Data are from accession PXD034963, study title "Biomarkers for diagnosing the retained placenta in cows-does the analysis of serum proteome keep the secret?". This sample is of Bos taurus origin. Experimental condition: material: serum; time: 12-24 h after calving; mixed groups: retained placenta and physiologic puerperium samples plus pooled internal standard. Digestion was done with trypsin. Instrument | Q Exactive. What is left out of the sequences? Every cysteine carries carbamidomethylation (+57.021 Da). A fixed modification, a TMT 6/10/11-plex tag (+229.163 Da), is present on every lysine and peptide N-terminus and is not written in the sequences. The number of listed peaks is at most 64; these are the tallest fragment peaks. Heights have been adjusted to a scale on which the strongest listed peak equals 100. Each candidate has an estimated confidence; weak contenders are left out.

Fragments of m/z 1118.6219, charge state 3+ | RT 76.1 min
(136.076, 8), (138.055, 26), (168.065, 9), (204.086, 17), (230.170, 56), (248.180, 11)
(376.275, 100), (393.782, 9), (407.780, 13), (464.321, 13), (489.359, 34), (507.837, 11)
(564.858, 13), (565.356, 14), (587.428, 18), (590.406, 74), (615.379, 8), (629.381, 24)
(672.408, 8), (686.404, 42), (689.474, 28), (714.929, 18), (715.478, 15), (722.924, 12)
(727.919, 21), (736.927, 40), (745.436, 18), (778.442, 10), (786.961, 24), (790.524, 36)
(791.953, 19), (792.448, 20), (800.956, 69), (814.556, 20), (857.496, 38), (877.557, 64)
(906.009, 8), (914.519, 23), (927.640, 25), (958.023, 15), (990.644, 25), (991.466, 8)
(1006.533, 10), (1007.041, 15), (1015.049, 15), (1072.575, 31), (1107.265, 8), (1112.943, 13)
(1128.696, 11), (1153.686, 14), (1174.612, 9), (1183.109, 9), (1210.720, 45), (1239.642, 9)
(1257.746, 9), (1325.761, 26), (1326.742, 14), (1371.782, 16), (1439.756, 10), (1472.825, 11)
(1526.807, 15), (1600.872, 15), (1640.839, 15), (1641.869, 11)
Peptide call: KQVLSNENTQLNSNN(deam)GYLSTVTIK
Conf.: 99%
Mods: deamidation on N15; Elemental formula: C137[13C]12H248N35[15N]3O48; Calculated monoisotopic mass: 3352.8447 Da; Matched intensity: 81%; Bond coverage: 23 of 23; From protein: Complement C3 (C3, Q2UVX4); Organism: Bos taurus; Precursor neutral mass: 3352.844 Da; Order not fixed by the main ion series: none
Fragment annotation:
ion	m/z
immonium Y	136.08
cleaved tag	230.17
y1	376.28
b3 2+	407.78
b4 2+	464.32
y2	489.36
b5 2+	507.84
b6 2+	564.86
b6 2+ isotope	565.36
b1	587.43
y3	590.41
b7 2+	629.38
b8 2+	686.40
y4	689.47
b2	715.48
b9-H2O 2+	727.92
b9 2+	736.93
y5	790.52
b10-H2O 2+	791.95
b10-NH3 2+	792.45
b10 2+	800.96
b3	814.56
b11 2+	857.50
y6	877.56
b12-NH3 2+	906.01
b12 2+	914.52
b4	927.64
b13 2+	958.02
y7	990.64
b14-NH3 2+	1006.53
b14-NH3 2+ isotope	1007.04
b14 2+	1015.05
b15 2+	1072.58
p-NH3 3+	1112.94
b6	1128.70
y8	1153.69
y9	1210.72
b7	1257.75
y10	1325.76
b8	1371.78
b9	1472.83
y12	1526.81
y13	1640.84